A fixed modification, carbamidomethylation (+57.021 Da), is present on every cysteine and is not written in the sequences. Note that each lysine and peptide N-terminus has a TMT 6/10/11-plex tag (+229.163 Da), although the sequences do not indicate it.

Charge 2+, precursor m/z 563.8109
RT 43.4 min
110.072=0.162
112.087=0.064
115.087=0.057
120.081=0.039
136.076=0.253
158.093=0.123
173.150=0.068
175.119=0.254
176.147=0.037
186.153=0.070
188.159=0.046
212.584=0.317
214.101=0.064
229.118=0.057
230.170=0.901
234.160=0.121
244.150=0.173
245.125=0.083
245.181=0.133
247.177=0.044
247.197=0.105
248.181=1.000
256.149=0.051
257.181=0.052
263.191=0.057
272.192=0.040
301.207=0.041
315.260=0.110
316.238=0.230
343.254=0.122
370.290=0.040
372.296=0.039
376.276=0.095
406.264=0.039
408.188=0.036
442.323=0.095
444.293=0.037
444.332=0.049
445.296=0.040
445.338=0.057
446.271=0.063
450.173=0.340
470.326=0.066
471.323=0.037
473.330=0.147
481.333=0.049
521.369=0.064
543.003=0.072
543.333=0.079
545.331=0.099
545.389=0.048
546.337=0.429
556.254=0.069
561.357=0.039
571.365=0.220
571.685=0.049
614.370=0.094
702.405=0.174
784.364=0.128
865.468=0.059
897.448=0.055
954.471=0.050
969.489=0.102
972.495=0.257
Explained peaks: 112.09 = imm(R-NH3); 136.08 = imm(Y); 158.09 = y1-NH3; 175.12 = y1; 230.17 = intact tag; 245.13 = y2-NH3; 315.26 = a1; 343.25 = b1; 408.19 = y3-NH3; 442.32 = b2; 556.25 = y4; 571.37 = b3; 702.41 = b4; 784.36 = y6; 865.47 = b5
Candidate peptides:
#1 IVEMYSR, probability 99%
PTMs: only the fixed ones | Formula: C47[13C]4H84N11[15N]O14S | Calculated mass: 1125.6055 Da | Mass error: +1.5 ppm | Explained intensity: 33% | Protein: GTP cyclohydrolase 1 (folE, Q54769) | Location: 128-134 | Precursor neutral mass: 1125.607 Da | Residues whose order the peaks leave open: none

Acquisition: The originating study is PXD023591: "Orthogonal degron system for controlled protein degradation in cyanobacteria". Species sampled: Synechococcus elongatus PCC 7942 = FACHB-805. Recorded for this sample: strain: PCC 7942; method: TMT labelling, nanoLC-MS/MS Q Exactive HF-X, HCD DDA; mixed conditions: uninduced, 2 h induced, 4 h induced degron system (3 replicates each). Digestion protease: trypsin.